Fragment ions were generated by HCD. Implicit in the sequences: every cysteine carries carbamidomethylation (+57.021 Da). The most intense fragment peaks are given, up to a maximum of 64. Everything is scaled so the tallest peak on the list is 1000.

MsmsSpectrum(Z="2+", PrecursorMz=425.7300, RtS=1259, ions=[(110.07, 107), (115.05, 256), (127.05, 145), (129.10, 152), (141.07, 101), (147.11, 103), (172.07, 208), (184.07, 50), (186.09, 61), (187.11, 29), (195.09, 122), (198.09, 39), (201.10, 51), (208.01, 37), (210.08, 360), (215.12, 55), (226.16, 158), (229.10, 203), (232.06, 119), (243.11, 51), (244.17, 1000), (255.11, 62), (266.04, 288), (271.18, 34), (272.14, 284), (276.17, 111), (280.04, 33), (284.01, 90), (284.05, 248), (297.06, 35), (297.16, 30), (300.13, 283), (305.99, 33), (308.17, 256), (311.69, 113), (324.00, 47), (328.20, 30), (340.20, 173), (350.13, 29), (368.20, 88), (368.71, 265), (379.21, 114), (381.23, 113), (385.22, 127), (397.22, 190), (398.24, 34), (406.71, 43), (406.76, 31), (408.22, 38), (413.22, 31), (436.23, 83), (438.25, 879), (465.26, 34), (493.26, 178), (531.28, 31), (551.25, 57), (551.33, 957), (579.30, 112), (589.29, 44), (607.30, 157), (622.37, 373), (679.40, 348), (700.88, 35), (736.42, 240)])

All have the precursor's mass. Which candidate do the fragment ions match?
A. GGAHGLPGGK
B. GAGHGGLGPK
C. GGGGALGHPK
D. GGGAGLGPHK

The answer is C, GGGGALGHPK.

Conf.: fairly confident
Fragment assignments:
110.07	immonium H
115.05	b2
129.10	y1-H2O
147.11	y1
172.07	b3
186.09	internal-GGA
195.09	internal-GH
201.10	a4
226.16	y2-H2O
229.10	b4
243.11	internal-GGGA
244.17	y2
272.14	a5
276.17	y5(2+)
300.13	b5
308.17	internal-LGH
311.69	y6(2+)
340.20	y7(2+)
368.71	y8(2+)
379.21	internal-ALGH
381.23	y3
385.22	a6
397.22	y9(2+)
413.22	b6
438.25	y4
551.33	y5
579.30	a8
589.29	b8-H2O
607.30	b8
622.37	y6
679.40	y7
736.42	y8